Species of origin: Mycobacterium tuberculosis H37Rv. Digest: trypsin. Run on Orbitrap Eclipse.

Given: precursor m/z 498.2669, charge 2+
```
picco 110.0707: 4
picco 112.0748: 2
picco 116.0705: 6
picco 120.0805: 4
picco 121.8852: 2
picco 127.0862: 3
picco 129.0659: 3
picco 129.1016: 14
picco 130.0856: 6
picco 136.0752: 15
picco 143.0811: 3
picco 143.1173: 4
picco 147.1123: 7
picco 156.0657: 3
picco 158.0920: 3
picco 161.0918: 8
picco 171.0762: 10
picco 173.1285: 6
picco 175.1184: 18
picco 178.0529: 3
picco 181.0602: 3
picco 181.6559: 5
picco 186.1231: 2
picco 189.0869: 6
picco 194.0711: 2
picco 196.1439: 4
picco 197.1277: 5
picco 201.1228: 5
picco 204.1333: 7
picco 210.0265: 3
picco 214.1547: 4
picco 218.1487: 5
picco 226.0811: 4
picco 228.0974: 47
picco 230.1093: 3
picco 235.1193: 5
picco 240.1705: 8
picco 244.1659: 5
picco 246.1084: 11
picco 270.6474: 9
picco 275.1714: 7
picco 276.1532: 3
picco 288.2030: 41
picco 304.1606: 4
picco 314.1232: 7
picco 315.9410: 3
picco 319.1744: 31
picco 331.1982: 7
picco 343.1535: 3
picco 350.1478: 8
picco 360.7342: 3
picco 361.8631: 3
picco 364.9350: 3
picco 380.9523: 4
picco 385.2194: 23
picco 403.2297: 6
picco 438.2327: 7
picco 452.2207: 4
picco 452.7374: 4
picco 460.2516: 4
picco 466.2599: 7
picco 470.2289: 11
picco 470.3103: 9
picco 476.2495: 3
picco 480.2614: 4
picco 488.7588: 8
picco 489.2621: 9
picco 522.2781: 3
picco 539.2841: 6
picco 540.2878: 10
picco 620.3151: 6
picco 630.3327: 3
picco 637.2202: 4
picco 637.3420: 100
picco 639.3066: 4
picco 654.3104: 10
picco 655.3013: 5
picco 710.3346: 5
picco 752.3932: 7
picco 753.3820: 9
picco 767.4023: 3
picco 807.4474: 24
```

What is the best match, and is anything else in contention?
{"STGLPHDLR": "firm"}

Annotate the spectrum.
ion	m/z
imm(H)	110.07
y1-NH3+	158.09
a2+	161.09
b2-H2O+	171.08
y1+	175.12
b2+	189.09
b3-H2O+	228.10
int PH	235.12
b3+	246.11
y4++	270.65
y2+	288.20
y5++	319.17
int PHD	350.15
y3-H2O+	385.22
y3+	403.23
b5-H2O+	438.23
precursor-H2O++	489.26
y4-H2O+	522.28
y4+	540.29
y5-NH3+	620.32
y5+	637.34
y7+	807.45
Another precursor seems to contribute: QLVDTYAGK, charge 2, m/z 497.76; its peaks: y1+ 147.11, y2+ 204.13, y3+ 275.17, y5+ 539.28, y6+ 654.31, y7+ 753.38